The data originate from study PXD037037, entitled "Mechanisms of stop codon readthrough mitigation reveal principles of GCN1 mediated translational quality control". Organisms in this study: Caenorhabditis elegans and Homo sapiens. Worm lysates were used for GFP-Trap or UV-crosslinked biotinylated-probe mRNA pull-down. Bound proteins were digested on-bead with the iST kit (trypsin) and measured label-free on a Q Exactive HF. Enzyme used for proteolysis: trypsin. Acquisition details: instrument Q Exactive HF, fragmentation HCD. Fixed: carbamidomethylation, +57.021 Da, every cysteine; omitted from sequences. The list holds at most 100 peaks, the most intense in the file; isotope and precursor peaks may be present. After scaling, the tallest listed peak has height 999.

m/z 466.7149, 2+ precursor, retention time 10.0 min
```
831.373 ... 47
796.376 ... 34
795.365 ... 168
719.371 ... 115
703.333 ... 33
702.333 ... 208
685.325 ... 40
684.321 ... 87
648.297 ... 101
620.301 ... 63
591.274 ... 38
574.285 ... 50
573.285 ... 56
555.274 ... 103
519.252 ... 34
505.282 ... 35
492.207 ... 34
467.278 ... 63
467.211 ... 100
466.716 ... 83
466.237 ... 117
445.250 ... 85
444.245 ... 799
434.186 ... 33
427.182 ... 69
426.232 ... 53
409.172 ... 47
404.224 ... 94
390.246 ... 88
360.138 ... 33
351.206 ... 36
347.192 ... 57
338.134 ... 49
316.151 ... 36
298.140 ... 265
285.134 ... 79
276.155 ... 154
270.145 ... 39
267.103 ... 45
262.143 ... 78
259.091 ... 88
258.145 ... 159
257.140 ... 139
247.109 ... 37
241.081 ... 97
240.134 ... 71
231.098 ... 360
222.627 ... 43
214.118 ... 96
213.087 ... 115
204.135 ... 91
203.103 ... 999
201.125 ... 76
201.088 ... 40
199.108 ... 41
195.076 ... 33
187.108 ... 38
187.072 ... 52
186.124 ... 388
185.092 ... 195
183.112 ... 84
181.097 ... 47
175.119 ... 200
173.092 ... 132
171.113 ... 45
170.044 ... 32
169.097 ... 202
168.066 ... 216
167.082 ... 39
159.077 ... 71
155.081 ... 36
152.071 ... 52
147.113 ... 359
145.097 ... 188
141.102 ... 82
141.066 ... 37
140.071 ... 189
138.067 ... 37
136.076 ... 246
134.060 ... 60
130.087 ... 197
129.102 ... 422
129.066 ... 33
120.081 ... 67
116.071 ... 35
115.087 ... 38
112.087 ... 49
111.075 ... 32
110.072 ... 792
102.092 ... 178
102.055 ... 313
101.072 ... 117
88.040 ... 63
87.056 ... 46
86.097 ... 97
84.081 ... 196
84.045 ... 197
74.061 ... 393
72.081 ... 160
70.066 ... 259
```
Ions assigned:
147.113	y_1 +K
276.155	y_2 +E
347.192	y_3 +A
444.245	y_4 +P
222.627	y_4^2
573.285	y_5 +E
702.333	y_6 +E
831.373	y_7 +E
231.098	b_2 +TE
360.138	b_3 +E
129.102	y_1-18
130.087	y_1-17
258.145	y_2-18
426.232	y_4-18
555.274	y_5-18
684.321	y_6-18
213.087	b_2-18
74.061	a_1
203.103	a_2
466.716	precursor^2
298.140	internal EPA
427.182	internal EEPA
70.066	imm. P
84.045	imm. E-18
84.081	imm. K-17
102.055	imm. E
445.250	y_4 M+1
685.325	y_6-18 M+1
703.333	y_6 M+1
Candidate peptides:
* TEEEPAEK: near certain
Monoisotopic mass: 931.4135 Da
Share of listed intensity explained: 48%
Cleavages seen: 7 of 7
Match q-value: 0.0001
Observed mass: 931.415 Da
Order not shown by the fragments: none